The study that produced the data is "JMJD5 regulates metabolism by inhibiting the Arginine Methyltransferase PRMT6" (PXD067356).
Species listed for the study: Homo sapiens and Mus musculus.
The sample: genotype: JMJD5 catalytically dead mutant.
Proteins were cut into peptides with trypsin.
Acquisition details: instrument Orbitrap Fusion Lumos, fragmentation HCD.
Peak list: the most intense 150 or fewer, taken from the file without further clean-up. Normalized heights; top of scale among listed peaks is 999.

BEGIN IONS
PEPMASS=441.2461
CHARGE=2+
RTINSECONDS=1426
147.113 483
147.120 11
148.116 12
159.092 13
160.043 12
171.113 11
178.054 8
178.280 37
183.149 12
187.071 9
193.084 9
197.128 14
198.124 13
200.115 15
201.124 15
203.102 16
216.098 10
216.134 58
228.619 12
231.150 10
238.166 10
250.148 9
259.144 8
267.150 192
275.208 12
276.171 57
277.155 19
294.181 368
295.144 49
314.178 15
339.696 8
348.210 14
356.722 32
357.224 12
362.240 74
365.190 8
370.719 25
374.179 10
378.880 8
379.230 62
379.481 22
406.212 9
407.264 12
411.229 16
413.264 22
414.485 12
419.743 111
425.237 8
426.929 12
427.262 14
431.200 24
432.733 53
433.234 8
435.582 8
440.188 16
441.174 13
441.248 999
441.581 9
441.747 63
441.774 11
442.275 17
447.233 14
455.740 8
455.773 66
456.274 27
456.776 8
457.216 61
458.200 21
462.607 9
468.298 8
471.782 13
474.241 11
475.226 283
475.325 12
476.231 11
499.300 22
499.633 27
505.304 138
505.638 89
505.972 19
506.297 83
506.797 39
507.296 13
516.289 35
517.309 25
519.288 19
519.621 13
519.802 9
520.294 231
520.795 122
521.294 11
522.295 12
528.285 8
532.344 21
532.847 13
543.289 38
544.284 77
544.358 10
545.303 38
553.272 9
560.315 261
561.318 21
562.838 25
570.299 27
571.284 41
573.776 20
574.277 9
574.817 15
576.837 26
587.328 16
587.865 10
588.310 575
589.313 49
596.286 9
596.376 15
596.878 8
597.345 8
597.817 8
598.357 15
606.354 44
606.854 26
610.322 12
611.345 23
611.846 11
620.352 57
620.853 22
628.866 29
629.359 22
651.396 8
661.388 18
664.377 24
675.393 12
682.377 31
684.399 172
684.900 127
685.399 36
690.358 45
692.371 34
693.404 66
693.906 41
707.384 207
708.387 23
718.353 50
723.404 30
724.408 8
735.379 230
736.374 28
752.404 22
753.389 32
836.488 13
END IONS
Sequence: (carb)-RSSTIFK (90%)
Mods: carbamylation on the N-terminus
Chemical formula: C38H64N12O12
Calculated monoisotopic mass: 880.4767 Da
Precursor mass error: +1.1 ppm
Share of listed intensity explained: 53%
Bonds covered: 5 of 6
Source protein: Nuclear factor of activated T-cells 5 (NFAT5, O94916)
Position in protein: 617-623
Species: Homo sapiens
Precursor neutral mass: 880.478 Da
Stretches of unproven order: none
Labelled peaks:
- 441.248: prec++
- 588.310: b5
- 147.113: y1
- 294.181: y2
- 475.226: b4
- 560.315: a5
- 735.379: b6
- 707.384: a6
- 441.747: prec++ iso1
- 457.216: b4-H2O
- 276.171: y2-H2O
- 432.733: prec-NH3++
- 718.353: b6-NH3
- 589.313: b5 iso1
- 571.284: b5-NH3
- 682.377: y6
- 570.299: b5-H2O
- 708.387: a6 iso1
- 458.200: b4-NH3
- 561.318: a5 iso1
- 277.155: y2-NH3
- 200.115: b1
- 447.233: a4
- 407.264: y3
- 148.116: y1 iso1
- 476.231: b4 iso1
- 374.179: b3
- 433.234: prec-NH3++ iso1